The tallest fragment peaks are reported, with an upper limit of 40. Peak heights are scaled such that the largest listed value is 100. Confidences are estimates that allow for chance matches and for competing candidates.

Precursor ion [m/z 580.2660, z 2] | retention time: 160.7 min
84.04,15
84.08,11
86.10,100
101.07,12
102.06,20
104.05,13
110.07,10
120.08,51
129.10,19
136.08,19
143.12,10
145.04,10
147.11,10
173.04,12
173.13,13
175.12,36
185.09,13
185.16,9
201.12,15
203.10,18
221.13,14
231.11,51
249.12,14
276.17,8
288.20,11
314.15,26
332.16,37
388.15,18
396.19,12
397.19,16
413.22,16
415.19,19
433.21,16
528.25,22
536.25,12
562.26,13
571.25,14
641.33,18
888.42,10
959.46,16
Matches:
1) (-17.03)-QFEMLDHTR - 90%
Elemental formula: C50H74N14O16S; Mass error: +4.0 ppm; Bonds covered: 6 of 8; Precursor neutral mass: 1158.517 Da; Order not shown by the fragments: Q1-E3
Annotated peaks: 86.10 is L/I immonium | 231.11 is a2+ | 120.08 is F immonium | 175.12 is y1+ | 528.25 is y4+ | 102.06 is E immonium | 388.15 is b3+ | 641.33 is y5+ | 413.22 is y3+ | 84.04 is a1+ | 571.25 is p-H2O++ | 104.05 is M immonium | 101.07 is Q immonium | 110.07 is H immonium | 276.17 is y2+

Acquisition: The digesting enzyme was trypsin. Note that the data were acquired on Q Exactive with HCD fragmentation.